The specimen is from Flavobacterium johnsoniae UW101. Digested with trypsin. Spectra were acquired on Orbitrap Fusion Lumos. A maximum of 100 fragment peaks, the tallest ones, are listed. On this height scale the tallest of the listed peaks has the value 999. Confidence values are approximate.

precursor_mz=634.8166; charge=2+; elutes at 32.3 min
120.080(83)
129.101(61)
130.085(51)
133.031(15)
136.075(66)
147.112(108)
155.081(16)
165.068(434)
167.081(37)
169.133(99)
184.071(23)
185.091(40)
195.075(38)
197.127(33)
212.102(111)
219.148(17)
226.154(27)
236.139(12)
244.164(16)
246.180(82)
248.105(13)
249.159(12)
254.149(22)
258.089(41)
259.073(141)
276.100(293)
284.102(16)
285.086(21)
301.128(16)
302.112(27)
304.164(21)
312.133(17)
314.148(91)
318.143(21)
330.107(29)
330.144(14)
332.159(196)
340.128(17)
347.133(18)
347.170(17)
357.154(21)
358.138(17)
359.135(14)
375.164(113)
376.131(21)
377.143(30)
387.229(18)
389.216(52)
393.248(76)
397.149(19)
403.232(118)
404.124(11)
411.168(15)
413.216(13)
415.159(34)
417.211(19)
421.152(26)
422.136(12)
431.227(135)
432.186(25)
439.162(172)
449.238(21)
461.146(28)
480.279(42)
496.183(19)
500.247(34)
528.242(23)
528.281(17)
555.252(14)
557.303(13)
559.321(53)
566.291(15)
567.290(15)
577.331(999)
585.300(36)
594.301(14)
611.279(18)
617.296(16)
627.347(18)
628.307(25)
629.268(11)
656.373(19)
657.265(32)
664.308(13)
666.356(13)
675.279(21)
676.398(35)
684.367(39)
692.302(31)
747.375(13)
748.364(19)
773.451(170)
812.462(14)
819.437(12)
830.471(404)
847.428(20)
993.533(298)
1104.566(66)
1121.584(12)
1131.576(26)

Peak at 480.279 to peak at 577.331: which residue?
Difference 97.052, in line with proline (P) (residue mass 97.053).

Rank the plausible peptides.
- M[+15.9949]QYGPVPSFVK | almost certain, 99%

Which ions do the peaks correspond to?
mz,ion
147.112,y(1) +K
246.180,y(2) +V
393.248,y(3) +F
480.279,y(4) +S
577.331,y(5) +P
676.398,y(6) +V
773.451,y(7) +P
387.229,y(7)(2+)
830.471,y(8) +G
993.533,y(9) +Y
1121.584,y(10) +Q
276.100,b(2) +M[+15.9949]Q
439.162,b(3) +Y
496.183,b(4) +G
692.302,b(6) +PV
129.101,y(1)-18
130.085,y(1)-17
559.321,y(5)-18
812.462,y(8)-18
1104.566,y(10)-17
212.102,b(2)-64
258.089,b(2)-18
259.073,b(2)-17
375.164,b(3)-64
421.152,b(3)-18
422.136,b(3)-17
432.186,b(4)-64
628.307,b(6)-64
675.279,b(6)-17
248.105,a(2)
411.168,a(3)
664.308,a(6)
155.081,internal-GP
167.081,internal-PS-18
169.133,internal-PV-28
185.091,internal-PS
197.127,internal-PV
254.149,internal-GPV
314.148,internal-PSF-18
318.143,internal-YGP
332.159,internal-PSF
417.211,internal-YGPV
431.227,internal-VPSF
528.281,internal-PVPSF
627.347,internal-PVPSFV
120.080,F immonium
136.075,Y immonium

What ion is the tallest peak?
It is y(5) at m/z 577.331: the last 5 residues (PSFVK), charge 1+.

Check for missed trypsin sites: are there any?
The peptide contains none.

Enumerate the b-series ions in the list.
b2, b3, b4 and b6.